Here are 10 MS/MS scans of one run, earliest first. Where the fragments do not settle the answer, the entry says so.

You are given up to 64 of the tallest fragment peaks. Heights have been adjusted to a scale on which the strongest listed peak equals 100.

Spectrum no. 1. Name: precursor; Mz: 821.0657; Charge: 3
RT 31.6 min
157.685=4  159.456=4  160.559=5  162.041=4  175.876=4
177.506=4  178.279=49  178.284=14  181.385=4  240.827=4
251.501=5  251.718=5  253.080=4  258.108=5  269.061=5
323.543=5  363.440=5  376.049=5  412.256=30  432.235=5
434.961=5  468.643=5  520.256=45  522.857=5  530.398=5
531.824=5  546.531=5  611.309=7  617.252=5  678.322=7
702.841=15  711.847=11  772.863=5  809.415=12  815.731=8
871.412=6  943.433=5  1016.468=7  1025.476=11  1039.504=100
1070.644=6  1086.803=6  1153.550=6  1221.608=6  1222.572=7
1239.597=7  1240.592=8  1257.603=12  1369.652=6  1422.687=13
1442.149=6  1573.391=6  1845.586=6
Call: no confident match

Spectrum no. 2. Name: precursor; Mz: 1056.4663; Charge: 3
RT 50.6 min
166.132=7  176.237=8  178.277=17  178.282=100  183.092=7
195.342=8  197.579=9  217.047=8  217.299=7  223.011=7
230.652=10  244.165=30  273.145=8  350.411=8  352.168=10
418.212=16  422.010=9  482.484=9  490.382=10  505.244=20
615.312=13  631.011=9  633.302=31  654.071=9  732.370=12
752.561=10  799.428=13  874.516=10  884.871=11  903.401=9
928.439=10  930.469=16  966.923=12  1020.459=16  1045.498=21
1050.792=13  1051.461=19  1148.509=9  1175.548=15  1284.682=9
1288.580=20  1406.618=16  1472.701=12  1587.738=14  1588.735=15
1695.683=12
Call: SERLEALMDEGGLADC[+71.0371]GNSQNC[+71.0371]VQSC[+71.0371]PK (prob. 0.90)
Ion assignments:
633.302,y5+
244.165,y2+
1045.498,b9+
505.244,y4+
1288.580,b12+
418.212,y3+
1020.459,y8+
930.469,b8+
1406.618,y12+
1588.735,b15+ isotope
1587.738,b15+
799.428,b7+
615.312,b5+
1050.792,p-NH3+++
732.370,y6+
966.923,b18++
1472.701,b14+
1695.683,y14+
1148.509,y9+

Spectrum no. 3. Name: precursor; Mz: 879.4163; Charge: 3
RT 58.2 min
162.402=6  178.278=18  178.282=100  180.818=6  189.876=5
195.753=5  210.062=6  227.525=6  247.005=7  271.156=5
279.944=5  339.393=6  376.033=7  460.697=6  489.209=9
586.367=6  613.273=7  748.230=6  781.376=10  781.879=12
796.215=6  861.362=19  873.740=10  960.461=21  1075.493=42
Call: VMHTTYLNPYNNITIDGTYYDK (prob. 0.60)
Ion assignments:
1075.493,y9+
960.461,b8+
861.362,y7+
781.879,b13++ isotope
781.376,b13++
873.740,p-NH3+++
489.209,internal-NPYN

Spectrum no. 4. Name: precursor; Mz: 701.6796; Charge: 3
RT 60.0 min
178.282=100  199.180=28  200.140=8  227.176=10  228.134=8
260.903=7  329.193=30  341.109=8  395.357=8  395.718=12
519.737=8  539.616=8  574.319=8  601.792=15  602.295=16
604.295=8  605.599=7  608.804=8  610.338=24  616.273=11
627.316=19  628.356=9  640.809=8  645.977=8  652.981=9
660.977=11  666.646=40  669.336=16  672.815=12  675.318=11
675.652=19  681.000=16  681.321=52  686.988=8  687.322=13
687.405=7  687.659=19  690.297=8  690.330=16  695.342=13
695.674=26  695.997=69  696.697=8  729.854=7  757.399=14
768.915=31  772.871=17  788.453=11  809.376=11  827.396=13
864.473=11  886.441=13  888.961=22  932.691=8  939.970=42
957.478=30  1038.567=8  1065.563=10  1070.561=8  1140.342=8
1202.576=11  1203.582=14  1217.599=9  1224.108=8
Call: no peptide assigned

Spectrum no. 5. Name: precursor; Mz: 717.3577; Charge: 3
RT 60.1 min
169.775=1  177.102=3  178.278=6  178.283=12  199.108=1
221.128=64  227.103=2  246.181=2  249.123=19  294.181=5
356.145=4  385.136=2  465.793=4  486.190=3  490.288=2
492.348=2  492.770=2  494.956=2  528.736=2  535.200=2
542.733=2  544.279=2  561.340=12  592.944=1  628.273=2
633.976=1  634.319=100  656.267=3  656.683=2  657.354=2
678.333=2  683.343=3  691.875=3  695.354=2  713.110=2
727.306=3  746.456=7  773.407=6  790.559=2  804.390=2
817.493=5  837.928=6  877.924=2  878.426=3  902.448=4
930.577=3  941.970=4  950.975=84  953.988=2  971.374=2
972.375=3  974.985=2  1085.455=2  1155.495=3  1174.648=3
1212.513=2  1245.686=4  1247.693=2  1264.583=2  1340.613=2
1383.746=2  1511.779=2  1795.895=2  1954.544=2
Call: unknown

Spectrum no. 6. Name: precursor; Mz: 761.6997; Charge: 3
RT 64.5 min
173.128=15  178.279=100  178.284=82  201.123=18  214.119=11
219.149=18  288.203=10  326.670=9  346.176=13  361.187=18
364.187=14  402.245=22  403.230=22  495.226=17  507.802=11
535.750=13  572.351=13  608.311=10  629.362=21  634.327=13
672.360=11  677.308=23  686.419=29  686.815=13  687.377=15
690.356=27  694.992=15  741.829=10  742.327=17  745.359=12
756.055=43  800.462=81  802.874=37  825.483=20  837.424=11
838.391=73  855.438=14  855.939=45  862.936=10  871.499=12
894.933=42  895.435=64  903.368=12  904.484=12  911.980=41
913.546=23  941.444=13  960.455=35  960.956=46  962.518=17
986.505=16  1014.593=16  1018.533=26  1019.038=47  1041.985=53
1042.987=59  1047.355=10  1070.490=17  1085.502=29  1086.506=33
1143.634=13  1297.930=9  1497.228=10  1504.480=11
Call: ISYMLADSAAAC[+71.0371]LLTHQEM[+15.9949]K (prob. 0.90)
Ion assignments:
838.391,y15++
895.435,y16++ isotope
1041.985,y18++
960.956,y17++ isotope
894.933,y16++
802.874,y14++
960.455,y17++
1085.502,y19++
201.123,b2+
495.226,b4+
694.992,y18+++
173.128,a2+
364.187,b3+
346.176,b3-H2O+
745.359,y13++
214.119,internal-AAA
862.936,y16-CH4SO++
608.311,b5+

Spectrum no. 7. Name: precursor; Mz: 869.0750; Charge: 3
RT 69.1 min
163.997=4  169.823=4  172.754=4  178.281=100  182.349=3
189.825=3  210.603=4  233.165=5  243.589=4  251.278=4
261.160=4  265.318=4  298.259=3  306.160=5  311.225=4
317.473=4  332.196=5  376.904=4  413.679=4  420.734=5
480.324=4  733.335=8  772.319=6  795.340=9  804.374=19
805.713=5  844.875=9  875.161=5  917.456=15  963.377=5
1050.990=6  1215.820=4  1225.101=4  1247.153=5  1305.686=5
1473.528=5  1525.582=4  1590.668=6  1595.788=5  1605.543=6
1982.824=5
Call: none found

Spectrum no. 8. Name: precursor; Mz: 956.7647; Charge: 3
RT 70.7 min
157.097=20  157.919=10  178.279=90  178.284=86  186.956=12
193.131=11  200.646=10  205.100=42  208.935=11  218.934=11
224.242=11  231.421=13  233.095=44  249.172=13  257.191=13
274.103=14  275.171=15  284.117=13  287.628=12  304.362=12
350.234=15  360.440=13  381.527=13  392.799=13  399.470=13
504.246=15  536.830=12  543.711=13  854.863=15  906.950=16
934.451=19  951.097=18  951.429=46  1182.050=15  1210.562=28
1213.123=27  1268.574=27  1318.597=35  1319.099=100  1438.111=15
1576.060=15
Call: TMTDGYDSWWHVGVAEVSEQESVQK (prob. 0.60)
Ion assignments:
1319.099,y23++ isotope
951.429,p-NH3+++ isotope
233.095,b2+
205.100,a2+
1318.597,y23++
1210.562,y21++
934.451,y8+
951.097,p-NH3+++
1182.050,y20++
275.171,y2+
274.103,internal-TDG

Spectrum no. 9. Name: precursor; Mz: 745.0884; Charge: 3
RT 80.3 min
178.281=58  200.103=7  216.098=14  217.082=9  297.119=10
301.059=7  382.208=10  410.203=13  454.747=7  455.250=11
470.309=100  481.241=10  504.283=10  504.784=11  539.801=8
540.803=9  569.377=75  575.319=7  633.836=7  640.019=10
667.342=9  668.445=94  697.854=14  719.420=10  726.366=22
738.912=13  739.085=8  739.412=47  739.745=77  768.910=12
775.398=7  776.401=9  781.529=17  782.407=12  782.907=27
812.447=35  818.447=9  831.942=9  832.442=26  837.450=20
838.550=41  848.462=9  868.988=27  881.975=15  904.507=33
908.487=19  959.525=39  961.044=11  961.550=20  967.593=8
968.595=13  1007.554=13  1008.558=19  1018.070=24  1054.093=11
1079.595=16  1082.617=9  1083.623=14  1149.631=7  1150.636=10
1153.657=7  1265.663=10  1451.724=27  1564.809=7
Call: no reliable match

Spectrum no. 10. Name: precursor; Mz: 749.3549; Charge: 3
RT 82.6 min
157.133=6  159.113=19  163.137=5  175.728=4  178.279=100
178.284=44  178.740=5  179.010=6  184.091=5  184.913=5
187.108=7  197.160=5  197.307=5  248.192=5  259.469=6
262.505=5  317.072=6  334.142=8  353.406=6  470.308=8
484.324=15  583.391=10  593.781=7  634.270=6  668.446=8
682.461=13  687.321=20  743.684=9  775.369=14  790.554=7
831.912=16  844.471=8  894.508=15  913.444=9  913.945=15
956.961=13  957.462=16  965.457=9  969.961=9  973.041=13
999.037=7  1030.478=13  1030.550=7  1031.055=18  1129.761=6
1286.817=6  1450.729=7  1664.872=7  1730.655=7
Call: SVM[Oxidation]SYIDAINLAMKEEMER (prob. 0.90)
Ion assignments:
687.321,y17+++
159.113,a2+
957.462,y16++ isotope
831.912,y14++
913.945,y15++ isotope
775.369,y13++
956.961,y16++
1030.478,y17++
913.444,y15++
743.684,p-NH3+++
334.142,b3+
187.108,b2+

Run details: Organism(s): Bacillus subtilis subsp. subtilis str. 168. Cells crosslinked in suspension with DSSO, lysed; soluble proteome fractionated by protein SEC into pools; tryptic digestion; crosslinked peptides enriched by SCX and separated by peptide SEC; Orbitrap Fusion Lumos or Q Exactive HF LC-MS/MS. Sample conditions: strain: 168; material: cells, soluble proteome; treatment: in-cell crosslinking with DSSO; extract: crosslinked peptides enriched by cation exchange and size exclusion chromatography. The peptides come from proteins digested with trypsin. Instrument = Orbitrap Fusion Lumos.